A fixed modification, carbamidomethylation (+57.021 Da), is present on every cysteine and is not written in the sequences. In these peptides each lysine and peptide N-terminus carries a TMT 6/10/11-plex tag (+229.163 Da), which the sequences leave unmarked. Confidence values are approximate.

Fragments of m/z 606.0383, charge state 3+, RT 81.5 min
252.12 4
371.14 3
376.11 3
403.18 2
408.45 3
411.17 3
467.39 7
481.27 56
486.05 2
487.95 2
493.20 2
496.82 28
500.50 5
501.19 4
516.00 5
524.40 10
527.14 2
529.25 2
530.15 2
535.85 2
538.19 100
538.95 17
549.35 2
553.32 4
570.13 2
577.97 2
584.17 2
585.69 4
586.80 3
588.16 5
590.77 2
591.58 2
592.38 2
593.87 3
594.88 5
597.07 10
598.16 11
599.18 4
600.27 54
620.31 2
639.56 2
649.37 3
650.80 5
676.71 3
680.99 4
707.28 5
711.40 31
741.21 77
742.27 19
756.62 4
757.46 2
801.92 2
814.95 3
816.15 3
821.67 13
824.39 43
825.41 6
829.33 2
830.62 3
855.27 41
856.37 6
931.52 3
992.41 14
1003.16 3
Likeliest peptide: LLAALLHNPQLVER
Reliability: 99%
Runners-up: none in contention
PTMs: only the fixed ones
Molecular formula: C80[13C]4H143N22[15N]O21
Calculated monoisotopic mass: 1815.0933 Da
Error: -0.1 ppm
Intensity explained: 78%
Backbone bonds with an ion: 8 of 13
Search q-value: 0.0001
Protein: Ncbp2 antisense 2 (head to head) (Ncbp2as2, A0A0J9YTR2)
Protein's organism: Mus musculus
Order taken from the database: L1-A4, P9-Q10, V12-E13
Fragment assignments:
y3: 403.18
y4: 516.00
y6: 741.21
y7: 855.27
y8: 992.41
y8²⁺: 496.82
y9²⁺: 553.32
b4: 598.16
b5: 711.40
b6: 824.39
b7²⁺: 481.27
b8²⁺: 538.19
b10²⁺: 650.80
b11²⁺: 707.28
b13²⁺: 821.67
prec-H2O³⁺: 600.27
b4 isotope: 599.18
y6 isotope: 742.27
b6 isotope: 825.41
y7 isotope: 856.37

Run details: Sample species: Mus musculus. The digestion used trypsin. Spectra were acquired by CID fragmentation. MS2 resolution: low (0.5 m/z tolerance).